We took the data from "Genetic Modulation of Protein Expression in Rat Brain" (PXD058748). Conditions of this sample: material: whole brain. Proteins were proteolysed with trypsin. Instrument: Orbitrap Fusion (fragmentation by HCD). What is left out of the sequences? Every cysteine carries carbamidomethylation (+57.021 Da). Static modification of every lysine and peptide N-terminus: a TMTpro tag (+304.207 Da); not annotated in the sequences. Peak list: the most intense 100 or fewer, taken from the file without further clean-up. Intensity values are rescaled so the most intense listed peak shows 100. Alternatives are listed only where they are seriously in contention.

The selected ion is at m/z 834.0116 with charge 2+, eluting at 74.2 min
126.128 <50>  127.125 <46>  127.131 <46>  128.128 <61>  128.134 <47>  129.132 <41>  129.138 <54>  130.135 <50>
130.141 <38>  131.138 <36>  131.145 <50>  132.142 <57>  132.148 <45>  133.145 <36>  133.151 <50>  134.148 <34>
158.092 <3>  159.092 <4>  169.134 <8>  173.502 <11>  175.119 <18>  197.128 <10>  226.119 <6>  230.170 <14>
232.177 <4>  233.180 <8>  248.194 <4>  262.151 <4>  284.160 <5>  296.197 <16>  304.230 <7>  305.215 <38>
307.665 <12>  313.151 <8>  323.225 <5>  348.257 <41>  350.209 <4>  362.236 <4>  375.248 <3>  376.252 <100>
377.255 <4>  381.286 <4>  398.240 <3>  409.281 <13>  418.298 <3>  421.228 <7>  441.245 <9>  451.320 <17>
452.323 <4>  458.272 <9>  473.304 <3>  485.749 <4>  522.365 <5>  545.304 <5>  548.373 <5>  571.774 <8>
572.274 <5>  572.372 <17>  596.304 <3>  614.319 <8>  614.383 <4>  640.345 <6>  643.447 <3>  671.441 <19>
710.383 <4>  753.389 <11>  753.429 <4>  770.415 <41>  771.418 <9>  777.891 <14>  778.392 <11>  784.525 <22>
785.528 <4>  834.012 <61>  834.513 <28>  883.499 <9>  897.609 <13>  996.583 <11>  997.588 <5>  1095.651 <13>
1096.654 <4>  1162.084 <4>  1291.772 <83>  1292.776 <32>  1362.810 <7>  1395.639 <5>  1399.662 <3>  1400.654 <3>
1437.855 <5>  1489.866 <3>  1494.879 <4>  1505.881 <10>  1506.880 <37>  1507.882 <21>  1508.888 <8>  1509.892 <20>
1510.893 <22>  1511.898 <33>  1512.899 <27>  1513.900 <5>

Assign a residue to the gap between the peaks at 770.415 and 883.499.
It works out to 113.084, which fits leucine or isoleucine (L/I) (residue mass 113.084).

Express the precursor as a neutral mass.
First m/z − 1.00728, then × 2: 1666.009 Da.

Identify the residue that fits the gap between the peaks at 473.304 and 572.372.
Peak-to-peak difference 99.068; matches valine (V), residue mass 99.068.

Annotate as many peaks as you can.
126.128: tag reporter, 127.125: tag reporter, 127.131: tag reporter, 128.128: tag reporter, 128.134: tag reporter, 129.132: tag reporter, 129.138: tag reporter, 130.135: tag reporter, 130.141: tag reporter, 131.138: tag reporter, 131.145: tag reporter, 132.142: tag reporter, 132.148: tag reporter, 133.145: tag reporter, 133.151: tag reporter, 134.148: tag reporter, 158.092: y1-NH3, 169.134: internal-PV-CO, 175.119: y1, 197.128: internal-PV, 226.119: internal-PQ, 262.151: y2, 284.160: internal-SPV, 296.197: internal-PVV, 305.215: intact tag, 313.151: internal-PQS, 348.257: a1, 376.252: b1, 377.255: b1 13C, 409.281: internal-PVVL, 441.245: y4-NH3, 458.272: y4, 473.304: b2, 522.365: internal-PVVLI, 545.304: y5, 572.372: b3, 596.304: internal-PQSPVS, 643.447: a4, 671.441: b4, 753.389: y7-NH3, 770.415: y7, 771.418: y7 13C, 784.525: b5, 785.528: b5 13C, 834.012: precursor^2, 834.513: precursor^2 13C, 883.499: y8, 897.609: b6, 996.583: y9, 997.588: y9 13C, 1095.651: y10, 1096.654: y10 13C, 1291.772: y12, 1292.776: y12 13C

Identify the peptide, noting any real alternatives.
APVVLIPQSPVSR - 99%

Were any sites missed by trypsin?
It has none.

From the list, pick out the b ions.
b1, b2, b3, b4, b5 and b6.